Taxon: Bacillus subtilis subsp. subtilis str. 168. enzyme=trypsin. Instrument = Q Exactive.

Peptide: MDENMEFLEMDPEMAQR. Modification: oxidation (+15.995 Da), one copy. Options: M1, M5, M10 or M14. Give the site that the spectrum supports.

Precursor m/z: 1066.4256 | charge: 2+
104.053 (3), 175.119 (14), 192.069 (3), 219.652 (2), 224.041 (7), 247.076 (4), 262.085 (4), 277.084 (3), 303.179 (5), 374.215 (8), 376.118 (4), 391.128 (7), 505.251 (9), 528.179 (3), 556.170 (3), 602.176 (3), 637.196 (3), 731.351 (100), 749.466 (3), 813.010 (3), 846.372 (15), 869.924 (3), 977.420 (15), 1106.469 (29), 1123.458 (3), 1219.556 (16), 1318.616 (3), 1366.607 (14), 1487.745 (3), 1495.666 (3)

The site of modification is M5; the peptide is MDENM[+15.9949]EFLEMDPEMAQR. There is a fit between b2 at 247.076 and b3 at 376.118 and M5, and none between b2 at 247.076 and b3 at 376.118 and M1. The modification must be on M5, not on M10, to fit y8 at 977.420, y9 at 1106.469 and y10 at 1219.556. With the modification on M5 there is a fit to y6 at 731.351, y9 at 1106.469 and y10 at 1219.556; with it on M14 there is not.

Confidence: very high, 99%
Annotated peaks: 104.05 (immonium M) | 175.12 (y1) | 247.08 (b2) | 262.09 (internal-NM[+15.9949]) | 277.08 (internal-M[+15.9949]E) | 303.18 (y2) | 374.22 (y3) | 376.12 (b3) | 391.13 (internal-ENM[+15.9949]) | 505.25 (y4) | 637.20 (b5) | 731.35 (y6) | 846.37 (y7) | 977.42 (y8) | 1106.47 (y9) | 1219.56 (y10) | 1366.61 (y11) | 1495.67 (y12)